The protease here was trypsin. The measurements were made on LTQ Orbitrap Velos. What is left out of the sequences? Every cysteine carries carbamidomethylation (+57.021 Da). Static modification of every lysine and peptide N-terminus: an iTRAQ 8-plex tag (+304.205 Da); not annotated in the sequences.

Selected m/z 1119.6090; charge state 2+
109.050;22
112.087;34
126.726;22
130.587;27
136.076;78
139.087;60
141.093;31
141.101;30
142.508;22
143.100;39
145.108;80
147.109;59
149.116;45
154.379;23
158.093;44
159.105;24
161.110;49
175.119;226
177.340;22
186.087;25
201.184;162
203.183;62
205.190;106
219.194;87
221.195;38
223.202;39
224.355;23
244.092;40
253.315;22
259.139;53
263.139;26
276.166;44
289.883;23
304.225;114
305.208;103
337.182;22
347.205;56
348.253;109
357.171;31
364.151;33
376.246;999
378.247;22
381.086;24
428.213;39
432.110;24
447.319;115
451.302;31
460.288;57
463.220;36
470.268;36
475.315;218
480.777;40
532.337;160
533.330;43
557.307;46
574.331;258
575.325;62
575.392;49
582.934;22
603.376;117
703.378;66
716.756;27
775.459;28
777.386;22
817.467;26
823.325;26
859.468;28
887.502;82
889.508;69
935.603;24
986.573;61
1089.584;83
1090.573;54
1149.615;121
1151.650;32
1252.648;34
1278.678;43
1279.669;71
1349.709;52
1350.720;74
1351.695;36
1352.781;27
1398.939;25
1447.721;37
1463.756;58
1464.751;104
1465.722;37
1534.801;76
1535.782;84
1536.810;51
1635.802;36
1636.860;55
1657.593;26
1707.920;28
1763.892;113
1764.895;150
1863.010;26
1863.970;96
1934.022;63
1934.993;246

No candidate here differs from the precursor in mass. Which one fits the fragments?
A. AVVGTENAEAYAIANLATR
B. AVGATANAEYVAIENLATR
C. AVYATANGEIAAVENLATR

B, sequence AVGATANAEYVAIENLATR. b and y ions that find a matching peak: 8 for A, 25 for B and 9 for C.

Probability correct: 0.99
What each peak is: b1 = 376.25; y5 = 574.33; y1 = 175.12; b2 = 475.32; b3 = 532.34; y17 iso1 = 1764.90; y10 = 1149.62; b4 = 603.38; a2 = 447.32; y17 = 1763.89; a1 = 348.25; b9 = 1089.58; y8 = 887.50; imm. Y = 136.08; y14 = 1534.80; y12 iso1 = 1350.72; b7 = 889.51; y6 = 703.38; y10++ = 575.33; y9 = 986.57; y13 = 1463.76; y4 = 460.29; y3 = 347.21; y2-NH3 = 259.14; y12 = 1349.71; y5-NH3 = 557.31; y1-NH3 = 158.09; y2 = 276.17; y11 = 1278.68; int EN = 244.09; int AIEN = 428.21; int AEYV = 463.22; b11 = 1351.70; y15 = 1635.80; b10 = 1252.65; imm. R-NH3 = 112.09; int AEY = 364.15; b6 = 775.46; int YV = 263.14; int AN = 186.09